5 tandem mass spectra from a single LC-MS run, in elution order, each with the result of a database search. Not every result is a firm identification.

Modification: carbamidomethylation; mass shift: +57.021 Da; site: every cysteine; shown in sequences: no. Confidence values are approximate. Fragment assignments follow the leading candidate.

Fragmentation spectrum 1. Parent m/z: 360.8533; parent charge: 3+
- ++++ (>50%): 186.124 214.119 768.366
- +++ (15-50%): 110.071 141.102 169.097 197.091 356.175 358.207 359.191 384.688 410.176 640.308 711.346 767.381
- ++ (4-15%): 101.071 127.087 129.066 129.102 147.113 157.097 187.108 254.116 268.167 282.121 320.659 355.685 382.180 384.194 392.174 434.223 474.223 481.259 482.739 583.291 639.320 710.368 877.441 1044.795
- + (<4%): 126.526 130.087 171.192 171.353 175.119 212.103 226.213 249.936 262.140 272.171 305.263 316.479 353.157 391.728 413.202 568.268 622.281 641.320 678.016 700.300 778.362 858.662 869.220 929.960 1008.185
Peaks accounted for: 101.071 (internal GA-CO) | 110.071 (Imm-H) | 129.066 (internal GA) | 129.102 (y1-H2O) | 130.087 (y1-NH3) | 147.113 (y1) | 157.097 (internal VG) | 186.124 (a2) | 197.091 (b2-NH3) | 214.119 (b2) | 262.140 (y2) | 282.121 (internal GSH) | 320.659 (y6++) | 353.157 (internal AGSH) | 356.175 (y7++) | 359.191 (y3) | 384.688 (y8++) | 434.223 (y9++) | 568.268 (b7-NH3) | 583.291 (y5) | 640.308 (y6) | 711.346 (y7) | 768.366 (y8)
Potential peptides:
1. VNVGAGSHPN(deam)K | confident, 99%
Backbone bonds with an ion: 8 of 10
Observed mass: 1079.538 Da
Order taken from the database: V1-N2, S7-H8

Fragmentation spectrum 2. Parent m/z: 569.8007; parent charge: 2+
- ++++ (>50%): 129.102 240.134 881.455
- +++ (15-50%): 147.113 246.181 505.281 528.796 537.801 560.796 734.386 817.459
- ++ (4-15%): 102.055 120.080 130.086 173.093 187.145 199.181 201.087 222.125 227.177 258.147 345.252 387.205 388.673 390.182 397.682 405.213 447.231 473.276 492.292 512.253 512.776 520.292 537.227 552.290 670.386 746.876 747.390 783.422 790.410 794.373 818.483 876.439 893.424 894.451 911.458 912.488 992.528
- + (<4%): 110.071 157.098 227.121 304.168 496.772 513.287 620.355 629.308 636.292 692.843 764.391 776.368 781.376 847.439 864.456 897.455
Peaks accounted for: 102.055 (a1) | 120.080 (Imm-F) | 129.102 (y1-H2O) | 130.086 (y1-NH3) | 147.113 (y1) | 240.134 (b2-H2O) | 246.181 (y2) | 258.147 (b2) | 345.252 (y3) | 387.205 (b3-H2O) | 388.673 (b6-H2O++) | 390.182 (internal FNQ) | 397.682 (b6++) | 405.213 (b3) | 492.292 (y4) | 496.772 (y8-NH3++) | 505.281 (y8++) | 537.801 (precursor-CH4SO++) | 560.796 (precursor-H2O++) | 620.355 (y5) | 629.308 (b5-H2O) | 734.386 (y6) | 817.459 (y7-CH4SO) | 881.455 (y7) | 893.424 (b7) | 992.528 (y8-NH3)
Potential peptides:
1. EKFNQM(ox)VVK | confident, 99%
Backbone bonds with an ion: 8 of 8
Observed mass: 1137.587 Da
Order taken from the database: none

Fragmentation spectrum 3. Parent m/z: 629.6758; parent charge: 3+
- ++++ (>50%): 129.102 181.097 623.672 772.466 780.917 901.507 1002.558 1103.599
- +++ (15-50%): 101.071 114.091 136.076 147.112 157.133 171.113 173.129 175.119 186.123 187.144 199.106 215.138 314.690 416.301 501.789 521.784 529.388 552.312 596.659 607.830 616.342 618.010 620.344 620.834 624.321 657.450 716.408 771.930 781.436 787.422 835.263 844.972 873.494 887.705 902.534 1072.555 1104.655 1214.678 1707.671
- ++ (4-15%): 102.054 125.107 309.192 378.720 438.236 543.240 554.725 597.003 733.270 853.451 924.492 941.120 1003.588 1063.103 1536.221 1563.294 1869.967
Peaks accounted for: 101.071 (Imm-Q) | 102.054 (Imm-E) | 114.091 (a1) | 171.113 (a2) | 175.119 (y1) | 181.097 (b2-H2O) | 186.123 (internal GK) | 199.106 (b2) | 309.192 (b3-H2O) | 416.301 (y3) | 438.236 (b4-H2O) | 501.789 (y8++) | 529.388 (y4) | 552.312 (y9++) | 607.830 (y10-NH3++) | 616.342 (y10++) | 623.672 (precursor-H2O+++) | 657.450 (y5) | 716.408 (y12++) | 771.930 (y13-H2O++) | 772.466 (y6) | 780.917 (y13++) | 844.972 (y14++) | 873.494 (y15++) | 901.507 (y7) | 1002.558 (y8) | 1103.599 (y9)
Potential peptides:
1. (ac)-VGKETVQTTEDQILKR | confident, 99%
Backbone bonds with an ion: 13 of 15
Observed mass: 1886.006 Da
Order taken from the database: T5-V6, L14-K15

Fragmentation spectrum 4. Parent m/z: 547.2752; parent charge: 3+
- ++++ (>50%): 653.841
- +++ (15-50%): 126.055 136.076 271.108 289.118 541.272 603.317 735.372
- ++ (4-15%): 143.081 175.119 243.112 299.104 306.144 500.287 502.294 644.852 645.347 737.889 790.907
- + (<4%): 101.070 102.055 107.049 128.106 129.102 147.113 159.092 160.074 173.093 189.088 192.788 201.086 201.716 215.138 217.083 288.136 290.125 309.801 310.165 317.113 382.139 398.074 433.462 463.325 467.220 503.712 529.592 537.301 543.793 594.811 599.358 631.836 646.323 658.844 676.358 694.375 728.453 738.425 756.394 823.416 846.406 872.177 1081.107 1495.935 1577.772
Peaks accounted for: 101.070 (Imm-Q) | 102.055 (Imm-E) | 136.076 (Imm-Y) | 143.081 (a1) | 175.119 (y1) | 189.088 (internal ST) | 217.083 (internal TD) | 306.144 (a2) | 317.113 (b2-NH3) | 500.287 (y4) | 502.294 (y8++) | 541.272 (precursor-H2O+++) | 594.811 (y10-NH3++) | 599.358 (y5) | 603.317 (y10++) | 653.841 (y11++) | 735.372 (y12++) | 738.425 (y6-NH3)
Potential peptides:
1. (ac)-QYTDSTFRVPVER | confident, 99%
Backbone bonds with an ion: 7 of 12
Observed mass: 1638.804 Da
Order taken from the database: D4-S5, T6-R8, P10-E12

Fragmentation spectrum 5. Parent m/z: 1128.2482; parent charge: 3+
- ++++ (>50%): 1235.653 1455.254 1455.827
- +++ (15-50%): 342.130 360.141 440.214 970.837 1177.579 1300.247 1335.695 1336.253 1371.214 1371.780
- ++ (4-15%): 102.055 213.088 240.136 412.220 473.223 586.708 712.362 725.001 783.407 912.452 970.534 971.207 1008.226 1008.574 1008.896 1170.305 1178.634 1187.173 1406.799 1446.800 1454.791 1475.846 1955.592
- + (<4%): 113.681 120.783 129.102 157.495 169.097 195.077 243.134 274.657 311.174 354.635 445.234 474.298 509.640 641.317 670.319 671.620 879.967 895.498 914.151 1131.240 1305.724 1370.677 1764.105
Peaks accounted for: 102.055 (a1) | 169.097 (internal PA) | 213.088 (b2-H2O) | 240.136 (internal PAA) | 243.134 (internal EL) | 311.174 (internal PAAA) | 342.130 (b3-H2O) | 360.141 (b3) | 440.214 (internal PAAAE) | 473.223 (b4) | 641.317 (b6) | 712.362 (b7) | 1177.579 (y10) | 1235.653 (y23++) | 1335.695 (y25++) | 1371.214 (y26++) | 1455.254 (y28++)
Potential peptides:
1. ETELPAAAEPGAENALTLQGLKPDTAYDLQVR as its M+1 isotope | possible, 60%
2. something unlisted | possible, 40%
Observed mass: 3381.723 Da (M+1 peak)

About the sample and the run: Sample source (organism): Homo sapiens. Protease for the digest: trypsin. Note that fragmentation was by HCD.